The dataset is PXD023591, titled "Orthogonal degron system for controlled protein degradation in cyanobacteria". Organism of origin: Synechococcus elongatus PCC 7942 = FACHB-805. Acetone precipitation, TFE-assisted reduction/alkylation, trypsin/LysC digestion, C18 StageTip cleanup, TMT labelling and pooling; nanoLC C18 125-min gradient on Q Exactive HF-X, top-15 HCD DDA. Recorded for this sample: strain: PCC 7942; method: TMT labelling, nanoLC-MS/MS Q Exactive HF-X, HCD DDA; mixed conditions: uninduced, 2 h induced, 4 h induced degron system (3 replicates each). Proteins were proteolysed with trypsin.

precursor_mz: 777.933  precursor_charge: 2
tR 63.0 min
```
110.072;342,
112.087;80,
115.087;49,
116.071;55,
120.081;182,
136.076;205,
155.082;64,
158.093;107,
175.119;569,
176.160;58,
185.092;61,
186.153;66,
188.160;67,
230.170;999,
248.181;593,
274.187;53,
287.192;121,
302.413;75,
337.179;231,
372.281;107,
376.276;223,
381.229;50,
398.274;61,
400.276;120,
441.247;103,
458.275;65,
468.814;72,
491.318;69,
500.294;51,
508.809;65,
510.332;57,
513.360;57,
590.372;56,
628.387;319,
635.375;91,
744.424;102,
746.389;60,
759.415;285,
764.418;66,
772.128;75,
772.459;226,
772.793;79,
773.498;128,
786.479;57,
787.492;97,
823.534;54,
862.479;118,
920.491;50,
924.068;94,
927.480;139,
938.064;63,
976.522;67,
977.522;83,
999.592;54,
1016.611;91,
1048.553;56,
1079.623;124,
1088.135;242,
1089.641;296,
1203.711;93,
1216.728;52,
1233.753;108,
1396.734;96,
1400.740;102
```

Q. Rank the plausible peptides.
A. [TMT6plex]-GILDYEGAMK[TMT6plex] (prob. 0.99)

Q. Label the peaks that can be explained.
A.
ion	m/z
intact tag	230.17
b4	628.39
y1	376.28
immonium Y	136.08
y6	927.48
b1	287.19
b2	400.28
a2	372.28
y4	635.38
b7	977.52
y5	764.42
b3	513.36
b8	1048.55
b6	920.49

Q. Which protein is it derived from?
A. Probable zeta-carotene desaturase (zds, Q31N27), residues 138 to 147 (other genes whose proteins hold it: 1).

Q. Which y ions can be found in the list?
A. y1, y4, y5 and y6.

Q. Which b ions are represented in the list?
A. b1, b2, b3, b4, b6, b7 and b8.

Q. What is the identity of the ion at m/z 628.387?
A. Ion b4 is the peak at m/z 628.387: the first 4 residues (GILD), charge 1+.